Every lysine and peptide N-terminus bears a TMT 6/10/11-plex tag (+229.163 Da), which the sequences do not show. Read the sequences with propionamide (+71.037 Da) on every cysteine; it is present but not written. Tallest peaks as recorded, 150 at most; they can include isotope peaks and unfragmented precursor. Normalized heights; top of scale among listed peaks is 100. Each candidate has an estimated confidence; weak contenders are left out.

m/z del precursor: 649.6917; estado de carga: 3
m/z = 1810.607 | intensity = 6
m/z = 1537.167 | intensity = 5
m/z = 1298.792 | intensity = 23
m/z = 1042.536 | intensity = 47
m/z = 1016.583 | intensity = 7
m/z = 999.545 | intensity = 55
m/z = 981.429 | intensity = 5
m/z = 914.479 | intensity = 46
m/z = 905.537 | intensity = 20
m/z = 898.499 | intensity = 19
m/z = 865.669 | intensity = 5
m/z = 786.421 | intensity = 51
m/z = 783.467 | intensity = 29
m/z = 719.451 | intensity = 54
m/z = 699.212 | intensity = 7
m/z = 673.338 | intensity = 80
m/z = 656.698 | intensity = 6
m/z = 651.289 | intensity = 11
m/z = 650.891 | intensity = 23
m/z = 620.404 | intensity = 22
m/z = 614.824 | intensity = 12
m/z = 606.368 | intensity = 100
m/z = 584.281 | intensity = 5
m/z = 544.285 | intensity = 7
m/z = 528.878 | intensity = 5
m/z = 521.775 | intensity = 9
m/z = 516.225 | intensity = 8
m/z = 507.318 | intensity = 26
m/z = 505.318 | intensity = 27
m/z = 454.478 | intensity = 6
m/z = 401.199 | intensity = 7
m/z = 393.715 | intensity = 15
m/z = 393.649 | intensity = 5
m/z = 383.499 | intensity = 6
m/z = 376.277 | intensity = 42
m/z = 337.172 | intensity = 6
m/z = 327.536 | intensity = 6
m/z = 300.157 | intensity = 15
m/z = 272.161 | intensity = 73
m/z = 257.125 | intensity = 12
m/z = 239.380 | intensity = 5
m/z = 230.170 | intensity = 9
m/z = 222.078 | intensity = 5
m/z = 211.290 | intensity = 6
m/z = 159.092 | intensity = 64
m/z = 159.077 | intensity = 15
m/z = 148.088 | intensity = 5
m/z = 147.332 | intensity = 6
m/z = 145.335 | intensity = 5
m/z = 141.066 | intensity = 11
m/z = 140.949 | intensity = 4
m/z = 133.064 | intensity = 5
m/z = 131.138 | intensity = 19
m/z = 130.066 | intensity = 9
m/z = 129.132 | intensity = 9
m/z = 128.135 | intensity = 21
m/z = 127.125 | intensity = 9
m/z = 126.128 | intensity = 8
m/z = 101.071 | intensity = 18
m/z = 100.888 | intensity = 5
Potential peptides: {"EANELQQWITEK": 0.99}
Molecular formula: C81[13C]8H141N19[15N]2O27; Monoisotopic mass: 1946.0515 Da; Cleavages seen: 8 of 11; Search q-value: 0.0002; From protein: Spectrin alpha chain, non-erythrocytic 1 (Sptan1, P16546); Protein positions: 1099-1110; Measured neutral mass: 1946.053 Da; Order not fixed by the main ion series: E1-E4
Ions assigned:
ion	m/z
y3+	606.37
b4+	673.34
W immonium	159.09
y4+	719.45
b5+	786.42
b7+	1042.54
b6+	914.48
y1+	376.28
y2+	505.32
reporter	128.14
y5+	905.54
reporter	131.14
Q immonium	101.07
int. QQ	257.13
reporter	129.13
whole tag	230.17
reporter	127.13
reporter	126.13

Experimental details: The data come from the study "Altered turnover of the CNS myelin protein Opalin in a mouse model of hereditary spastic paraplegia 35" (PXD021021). Species sampled: Mus musculus. Sample conditions: material: brain myelin; mixed conditions: wild type and FA2H knockout at 6, 13 and 17 months. Digestion enzyme: trypsin. Instrument: LTQ Orbitrap Velos. These are deconvoluted peaks, so an ion of higher charge, the precursor included, can appear at its 1+ m/z.